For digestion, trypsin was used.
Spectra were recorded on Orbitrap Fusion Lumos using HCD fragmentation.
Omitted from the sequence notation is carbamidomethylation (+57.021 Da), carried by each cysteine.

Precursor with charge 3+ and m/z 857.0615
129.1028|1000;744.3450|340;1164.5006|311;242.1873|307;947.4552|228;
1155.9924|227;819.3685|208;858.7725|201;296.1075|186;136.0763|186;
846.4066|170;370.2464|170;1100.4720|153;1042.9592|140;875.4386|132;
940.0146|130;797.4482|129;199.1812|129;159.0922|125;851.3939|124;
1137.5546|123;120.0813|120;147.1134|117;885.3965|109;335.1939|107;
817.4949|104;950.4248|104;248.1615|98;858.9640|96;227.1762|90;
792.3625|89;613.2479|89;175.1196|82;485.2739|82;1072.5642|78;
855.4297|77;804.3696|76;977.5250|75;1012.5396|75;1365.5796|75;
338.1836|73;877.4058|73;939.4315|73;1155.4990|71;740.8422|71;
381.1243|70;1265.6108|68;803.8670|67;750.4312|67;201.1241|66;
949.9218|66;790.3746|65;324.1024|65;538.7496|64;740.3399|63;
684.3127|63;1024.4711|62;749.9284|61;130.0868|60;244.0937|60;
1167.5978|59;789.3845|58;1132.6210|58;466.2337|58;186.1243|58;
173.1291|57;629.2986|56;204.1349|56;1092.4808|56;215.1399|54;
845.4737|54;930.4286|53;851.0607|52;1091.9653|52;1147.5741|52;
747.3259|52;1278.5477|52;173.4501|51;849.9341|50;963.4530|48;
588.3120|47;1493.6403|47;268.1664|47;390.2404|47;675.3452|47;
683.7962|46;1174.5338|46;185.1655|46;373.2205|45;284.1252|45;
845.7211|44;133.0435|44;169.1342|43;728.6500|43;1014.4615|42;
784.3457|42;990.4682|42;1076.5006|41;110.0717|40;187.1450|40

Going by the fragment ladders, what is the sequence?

The precursor ion at m/z 857.0615 carries charge 3+, so its neutral mass is 2568.163 Da.

From a start of water plus a proton (19.018), the y ions read from the C-terminal end:
y1 147.1134: +128.0956 = K
y2 248.1615: +101.0481 = T
y3 335.1939: +87.0324 = S
y4 466.2337: +131.0398 = M
y5 629.2986: +163.0649 = Y
y6 792.3625: +163.0639 = Y
y7 939.4315: +147.0690 = F
y8 1076.5006: +137.0691 = H
y10 1278.5477: +202.0471 = a mass that would fit D + S
y11 1365.5796: +87.0319 = S
y12 1493.6403: +128.0607 = Q
End of the y ladder to MH+: 1075.53 = a gap that this step does not resolve

Stepping through the b ions from the N-terminus, beginning from a proton (1.007):
b2 242.1873: +241.1800 = a mass that would fit K + L/I
b3 370.2464: +128.0591 = Q
b4 485.2739: +115.0275 = D
b? 963.4530: +478.1791 = a gap that this step does not resolve

Between the cleavages of b 963.4530 and y 1493.6403, by the precursor mass: 113.08 = L/I

Partial sequence: <241.1800>QD<478.1791>LQS<202.0471>HFYYMSTK. Leu and Ile weigh the same, so both are written L.

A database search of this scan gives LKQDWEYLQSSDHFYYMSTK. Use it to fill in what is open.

- LK: calculated 241.179, observed 241.1800
- WEY: calculated 478.185, observed 478.1791
- SD: calculated 202.059, observed 202.0471
Its calculated mass is 2568.163 Da, and the precursor gives 2568.163.

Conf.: 99%
Identified fragments:
110.07: H immonium
120.08: F immonium
129.10: y1-H2O
130.09: y1-NH3
136.08: Y immonium
147.11: y1
242.19: b2
248.16: y2
335.19: y3
370.25: b3
466.23: y4
485.27: b4
538.75: y8^2
629.30: y5
747.33: y12^2
792.36: y6
803.87: y13^2
804.37: y13^2+i
819.37: y19^3
851.06: precursor-H2O^3
851.39: precursor-NH3^3
885.40: y14^2
939.43: y7
949.92: y15^2
950.42: y15^2+i
963.45: b7
1042.96: y16^2
1076.50: y8
1091.97: y17-NH3^2
1100.47: y17^2
1155.50: y18-H2O^2
1155.99: y18-NH3^2
1164.50: y18^2
1278.55: y10
1365.58: y11
1493.64: y12
Looks chimeric with: CYGADDVQEGVAIMHHENVGVSITGNSTNPTR/4 at m/z 857.89, with y1 175.12, b2 324.10, y3 373.22, b3 381.12, y5 588.31, y6 675.35, y7 789.38, y8 846.41, y9 947.46, y11 1147.57